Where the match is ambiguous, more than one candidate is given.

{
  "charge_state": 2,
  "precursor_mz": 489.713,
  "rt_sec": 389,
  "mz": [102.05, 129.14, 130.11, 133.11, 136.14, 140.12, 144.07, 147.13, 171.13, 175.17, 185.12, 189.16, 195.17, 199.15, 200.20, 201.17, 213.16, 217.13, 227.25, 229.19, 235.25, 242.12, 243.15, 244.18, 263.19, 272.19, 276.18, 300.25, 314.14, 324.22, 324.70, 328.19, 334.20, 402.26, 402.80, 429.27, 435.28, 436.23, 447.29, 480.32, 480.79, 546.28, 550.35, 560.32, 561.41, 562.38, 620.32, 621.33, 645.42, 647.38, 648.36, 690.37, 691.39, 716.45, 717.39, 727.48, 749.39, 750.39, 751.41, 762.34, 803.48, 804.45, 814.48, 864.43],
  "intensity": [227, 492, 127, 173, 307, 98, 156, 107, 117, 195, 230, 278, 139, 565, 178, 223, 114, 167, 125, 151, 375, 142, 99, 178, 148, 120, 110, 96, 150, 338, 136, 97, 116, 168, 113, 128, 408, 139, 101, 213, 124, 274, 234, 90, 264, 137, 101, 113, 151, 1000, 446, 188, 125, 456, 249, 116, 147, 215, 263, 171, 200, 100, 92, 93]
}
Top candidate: DTDPDYPR (secure)
Modifications: none
Calculated mass: 977.4090 Da
Matched intensity: 37%
Protein match: Glutamine--fructose-6-phosphate aminotransferase [isomerizing] (Nmar_0323, A9A435)
Location: 570-577
Observed mass: 977.411 Da
Peak labels: 647.38 is y5; 199.15 is b2-H2O; 648.36 is y5 isotope; 435.28 is y3; 324.22 is y5^2+; 136.14 is imm(Y); 189.16 is a2; 550.35 is y4; 175.17 is y1; 762.34 is y6; 217.13 is b2; 314.14 is b3-H2O; 436.23 is y3 isotope; 429.27 is b4; 480.79 is precursor-H2O^2+; 272.19 is y2

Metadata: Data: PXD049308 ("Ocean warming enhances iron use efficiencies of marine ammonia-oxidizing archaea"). This sample is of Nitrosopumilus maritimus SCM1 origin. Experimental condition: strain: SCM1; material: whole cells; medium: trace metal clean medium with 1 mM ammonia. Cleavage enzyme: trypsin. Note that the instrument was Orbitrap Fusion. Low-resolution MS/MS; allow 0.5 m/z on fragment masses.